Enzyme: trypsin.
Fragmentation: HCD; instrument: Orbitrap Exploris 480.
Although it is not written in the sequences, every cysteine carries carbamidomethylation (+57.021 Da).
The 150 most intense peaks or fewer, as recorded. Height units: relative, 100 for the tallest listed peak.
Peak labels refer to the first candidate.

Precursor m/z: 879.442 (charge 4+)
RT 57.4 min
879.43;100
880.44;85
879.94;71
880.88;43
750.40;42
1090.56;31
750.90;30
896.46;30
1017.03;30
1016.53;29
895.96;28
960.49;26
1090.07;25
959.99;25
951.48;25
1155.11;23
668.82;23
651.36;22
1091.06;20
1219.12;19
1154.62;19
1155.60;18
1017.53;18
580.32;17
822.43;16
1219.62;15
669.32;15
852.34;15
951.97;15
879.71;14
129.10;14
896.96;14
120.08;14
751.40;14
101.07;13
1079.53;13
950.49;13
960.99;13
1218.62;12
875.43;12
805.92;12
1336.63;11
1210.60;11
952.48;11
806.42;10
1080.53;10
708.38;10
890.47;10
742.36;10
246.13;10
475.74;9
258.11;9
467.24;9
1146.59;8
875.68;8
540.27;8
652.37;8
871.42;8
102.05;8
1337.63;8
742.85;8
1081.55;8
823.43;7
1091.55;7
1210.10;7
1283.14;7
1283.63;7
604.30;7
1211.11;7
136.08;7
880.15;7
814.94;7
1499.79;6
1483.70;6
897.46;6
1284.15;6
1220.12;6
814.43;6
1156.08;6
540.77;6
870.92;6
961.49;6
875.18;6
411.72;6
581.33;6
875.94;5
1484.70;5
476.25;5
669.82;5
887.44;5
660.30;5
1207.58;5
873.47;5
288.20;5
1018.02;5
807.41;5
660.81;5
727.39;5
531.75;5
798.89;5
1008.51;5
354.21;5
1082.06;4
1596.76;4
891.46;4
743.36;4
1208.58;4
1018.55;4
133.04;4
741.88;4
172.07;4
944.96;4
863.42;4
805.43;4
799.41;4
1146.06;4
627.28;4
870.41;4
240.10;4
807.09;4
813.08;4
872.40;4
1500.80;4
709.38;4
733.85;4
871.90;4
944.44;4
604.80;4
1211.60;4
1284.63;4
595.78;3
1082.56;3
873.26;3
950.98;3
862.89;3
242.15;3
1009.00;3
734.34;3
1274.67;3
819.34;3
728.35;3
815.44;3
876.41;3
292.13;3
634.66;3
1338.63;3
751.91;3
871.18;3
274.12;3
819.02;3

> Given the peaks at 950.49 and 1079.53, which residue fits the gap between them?
For a gap of 129.04, the match is glutamate (E), with residue mass 129.04.

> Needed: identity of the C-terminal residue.
It is lysine (K).

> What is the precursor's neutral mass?
Applying (m/z − 1.00728) × 4 yields 3513.739 Da.

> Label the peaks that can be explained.
y9 890.47, y11 1146.59, y12 1274.67, y14 1499.79, y14(2+) 750.40, y15(2+) 814.43, y16(2+) 895.96, y17(2+) 959.99, y18(2+) 1016.53, y19(2+) 1090.07, y21(2+) 1218.62, y22(2+) 1283.14, b3 467.24, b4 580.32, b5 651.36, b6 708.38, b7 822.43, b7(2+) 411.72, b8 950.49, b8(2+) 475.74, b9 1079.53, b9(2+) 540.27, b10 1207.58, b10(2+) 604.30, b11 1336.63, b11(2+) 668.82, b12 1483.70, b12(2+) 742.36, b13 1596.76, b13(2+) 798.89, b15(2+) 944.44, y1-H2O 129.10, y14-NH3(2+) 741.88, y15-H2O(2+) 805.43, y15-NH3(2+) 805.92, y16-NH3(2+) 887.44, y17-NH3(2+) 951.48, y19-NH3(2+) 1081.55, y21-NH3(2+) 1210.10, b9-NH3(2+) 531.75, b10-NH3(2+) 595.78, b11-NH3(2+) 660.30, b12-NH3(2+) 733.85, precursor-NH3(4+) 875.18, int GN 172.07, int QE-H2O 240.10, int LQ 242.15, int QE 258.11, int QY 292.13, int PQK 354.21, immonium Q 101.07, immonium E 102.05, immonium F 120.08, immonium Y 136.08, b8(2+) iso1 476.25, b9(2+) iso1 540.77, b4 iso1 581.33, b10(2+) iso1 604.80, b5 iso1 652.37, b11-NH3(2+) iso1 660.81, b11(2+) iso1 669.32, b11(2+) iso2 669.82, b6 iso1 709.38, y14(2+) iso1 750.90, y14(2+) iso2 751.40, y14(2+) iso3 751.91, y15-NH3(2+) iso1 806.42, y15(2+) iso1 814.94, y15(2+) iso2 815.44, b7 iso1 823.43, precursor-NH3(4+) iso1 875.43, precursor-NH3(4+) iso2 875.68, precursor-NH3(4+) iso3 875.94, y16(2+) iso1 896.46, y16(2+) iso2 896.96, y16(2+) iso3 897.46, y17(2+) iso1 960.49, y17(2+) iso2 960.99, y17(2+) iso3 961.49, y18(2+) iso1 1017.03, y18(2+) iso2 1017.53, b9 iso1 1080.53, y19-NH3(2+) iso1 1082.06, y19-NH3(2+) iso2 1082.56, b10 iso1 1208.58, y21-NH3(2+) iso1 1210.60, y21-NH3(2+) iso2 1211.11, y21(2+) iso1 1219.12, y21(2+) iso2 1219.62, y21(2+) iso3 1220.12, b11 iso1 1337.63, b11 iso2 1338.63, b12 iso1 1484.70, y14 iso1 1500.80

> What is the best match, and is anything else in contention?
1. RFYLAGNQEQEFLQYQPQKQQGGTQSQKGK (confidence 0.99)

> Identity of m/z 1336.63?
At m/z 1336.63 the ion is b11, which denotes the first 11 residues (RFYLAGNQEQE), charge 1+.

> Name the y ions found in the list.
y9, y11, y12, y14, y15, y16, y17, y18, y19, y21 and y22.

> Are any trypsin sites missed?
3 left uncut: after R1, K19 and K28.

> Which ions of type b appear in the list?
b3, b4, b5, b6, b7, b8, b9, b10, b11, b12, b13 and b15.